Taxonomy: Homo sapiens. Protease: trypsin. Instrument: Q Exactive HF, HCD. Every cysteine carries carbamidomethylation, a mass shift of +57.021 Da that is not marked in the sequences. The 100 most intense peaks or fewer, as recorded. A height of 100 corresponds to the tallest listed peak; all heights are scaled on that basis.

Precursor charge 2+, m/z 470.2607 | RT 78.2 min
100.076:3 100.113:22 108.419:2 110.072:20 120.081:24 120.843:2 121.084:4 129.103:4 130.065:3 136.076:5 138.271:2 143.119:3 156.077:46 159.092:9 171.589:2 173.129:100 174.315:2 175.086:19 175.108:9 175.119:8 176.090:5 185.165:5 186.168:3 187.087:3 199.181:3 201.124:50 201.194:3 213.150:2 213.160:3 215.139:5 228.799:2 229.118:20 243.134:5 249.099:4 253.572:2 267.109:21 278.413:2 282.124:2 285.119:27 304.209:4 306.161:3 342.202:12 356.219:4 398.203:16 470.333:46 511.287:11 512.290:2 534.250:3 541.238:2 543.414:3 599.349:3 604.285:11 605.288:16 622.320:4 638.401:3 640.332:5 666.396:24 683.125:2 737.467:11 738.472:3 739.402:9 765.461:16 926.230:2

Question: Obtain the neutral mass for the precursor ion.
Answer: That works out to 938.507 Da: (m/z − 1.00728) × 2.

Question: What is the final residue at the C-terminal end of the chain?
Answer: The residue is histidine (H).

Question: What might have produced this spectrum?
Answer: SLVEIIEH [0.99]

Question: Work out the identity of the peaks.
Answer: 173.129 (a(2)), 201.124 (b(2)), 156.077 (y(1)), 285.119 (y(2)), 267.109 (y(2)-H2O), 110.072 (imm H), 229.118 (internal VE), 398.203 (y(3)), 342.202 (internal LVE), 511.287 (y(4)), 739.402 (y(6)), 243.134 (internal EI), 185.165 (internal LV-CO), 640.332 (y(5)), 215.139 (internal EI-CO), 622.320 (y(5)-H2O), 356.219 (internal EII), 213.160 (internal LV), 512.290 (y(4) isotope)

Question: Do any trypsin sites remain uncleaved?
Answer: It has none.

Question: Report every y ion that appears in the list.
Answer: y1, y2, y3, y4, y5 and y6.

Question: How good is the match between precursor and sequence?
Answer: The deviation from the calculated m/z of 470.2609 is -0.5 ppm.